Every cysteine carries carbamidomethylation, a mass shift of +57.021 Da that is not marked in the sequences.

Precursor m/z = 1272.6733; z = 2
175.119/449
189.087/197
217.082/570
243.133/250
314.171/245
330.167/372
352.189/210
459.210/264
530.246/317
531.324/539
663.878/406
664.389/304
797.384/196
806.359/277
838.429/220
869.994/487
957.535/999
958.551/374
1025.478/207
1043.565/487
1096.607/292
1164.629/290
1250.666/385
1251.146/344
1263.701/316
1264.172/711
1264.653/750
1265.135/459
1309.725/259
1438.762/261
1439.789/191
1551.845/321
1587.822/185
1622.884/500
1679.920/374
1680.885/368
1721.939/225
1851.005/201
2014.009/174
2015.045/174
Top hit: SELEAFEVALENVRPTVEVK[Acetyl]SR - 0.40
Observed mass: 2543.332 Da
Peak labels:
mz,ion
175.12,y1
531.32,y4
957.54,y8
663.88,y11++
869.99,y15++
1043.57,y18++
1164.63,y20++
217.08,b2
330.17,b3
459.21,b4
530.25,b5
806.36,b7
2014.01,b18
1096.61,y9-NH3
1309.73,y11-NH3
1438.76,y12-NH3
1551.85,y13-NH3
1622.88,y14-NH3
1721.94,y15-NH3
1851.01,y16-NH3
189.09,a2
243.13,internal EL
314.17,internal LEA

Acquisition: Recorded for this sample: method: data-dependent acquisition. Proteins were digested with trypsin. How were the ions fragmented? By HCD.